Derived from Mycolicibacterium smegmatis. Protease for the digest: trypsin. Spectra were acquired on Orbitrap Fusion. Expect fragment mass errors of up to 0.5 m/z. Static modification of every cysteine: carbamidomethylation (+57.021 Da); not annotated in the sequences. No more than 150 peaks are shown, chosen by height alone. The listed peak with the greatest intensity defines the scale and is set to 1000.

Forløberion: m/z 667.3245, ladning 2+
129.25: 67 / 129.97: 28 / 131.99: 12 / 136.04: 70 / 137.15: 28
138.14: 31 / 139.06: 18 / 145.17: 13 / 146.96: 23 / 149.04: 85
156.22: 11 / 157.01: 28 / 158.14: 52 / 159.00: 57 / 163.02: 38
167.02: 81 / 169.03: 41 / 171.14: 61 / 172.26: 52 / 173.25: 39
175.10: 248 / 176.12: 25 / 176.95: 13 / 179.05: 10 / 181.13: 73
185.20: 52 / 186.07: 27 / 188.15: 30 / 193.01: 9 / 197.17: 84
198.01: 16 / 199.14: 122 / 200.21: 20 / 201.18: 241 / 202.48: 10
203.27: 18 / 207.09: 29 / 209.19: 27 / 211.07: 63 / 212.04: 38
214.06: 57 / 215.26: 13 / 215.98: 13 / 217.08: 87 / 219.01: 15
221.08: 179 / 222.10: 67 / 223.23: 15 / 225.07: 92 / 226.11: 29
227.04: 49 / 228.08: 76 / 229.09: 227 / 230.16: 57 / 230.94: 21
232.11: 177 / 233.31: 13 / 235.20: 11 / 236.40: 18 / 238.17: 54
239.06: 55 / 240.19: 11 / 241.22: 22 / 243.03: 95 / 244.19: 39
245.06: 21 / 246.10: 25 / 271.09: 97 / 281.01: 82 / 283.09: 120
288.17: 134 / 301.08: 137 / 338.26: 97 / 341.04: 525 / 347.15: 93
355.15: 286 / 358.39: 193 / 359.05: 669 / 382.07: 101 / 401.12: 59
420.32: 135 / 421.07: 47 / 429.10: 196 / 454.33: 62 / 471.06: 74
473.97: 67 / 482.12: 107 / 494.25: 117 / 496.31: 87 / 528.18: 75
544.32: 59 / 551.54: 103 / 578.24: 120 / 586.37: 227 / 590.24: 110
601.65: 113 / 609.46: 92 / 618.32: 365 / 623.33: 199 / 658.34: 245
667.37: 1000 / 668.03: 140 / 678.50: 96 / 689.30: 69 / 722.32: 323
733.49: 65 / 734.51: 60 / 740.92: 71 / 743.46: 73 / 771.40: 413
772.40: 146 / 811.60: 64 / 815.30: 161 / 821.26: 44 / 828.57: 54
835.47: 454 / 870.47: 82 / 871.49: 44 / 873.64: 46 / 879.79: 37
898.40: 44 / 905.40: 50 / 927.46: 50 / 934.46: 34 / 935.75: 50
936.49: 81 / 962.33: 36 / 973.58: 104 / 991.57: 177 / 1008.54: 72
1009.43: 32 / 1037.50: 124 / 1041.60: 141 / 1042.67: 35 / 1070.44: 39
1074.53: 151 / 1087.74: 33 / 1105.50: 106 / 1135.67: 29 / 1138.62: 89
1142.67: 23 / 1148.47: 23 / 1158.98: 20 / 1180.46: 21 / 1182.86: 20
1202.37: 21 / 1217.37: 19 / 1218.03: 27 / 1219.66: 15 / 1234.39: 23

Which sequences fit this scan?
VENGVIVEM(+15.99)DGR, probability 99%

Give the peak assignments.
835.47 -> y(7) | 722.32 -> y(6) | 175.10 -> y(1) | 658.34 -> precursor-H2O²⁺ | 201.18 -> a(2) | 229.09 -> b(2) | 623.33 -> y(5) | 232.11 -> y(2) | 991.57 -> y(9) | 1074.53 -> a(10) | 494.25 -> y(4) | 1105.50 -> y(10) | 347.15 -> y(3) | 496.31 -> y(9)²⁺ | 211.07 -> b(2)-H2O | 158.14 -> y(1)-NH3 | 934.46 -> y(8) | 157.01 -> y(1)-H2O

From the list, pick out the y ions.
y1, y2, y3, y4, y5, y6, y7, y8, y9 and y10.

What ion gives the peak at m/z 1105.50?
m/z 1105.50 corresponds to y(10), i.e. the last 10 residues (NGVIVEMDGR), charge 1+.

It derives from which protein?
Diol/glycerol dehydratase large subunit domain-containing protein (MSMEI_1510, I7FGK5), residues 55 to 66.

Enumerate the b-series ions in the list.
b2.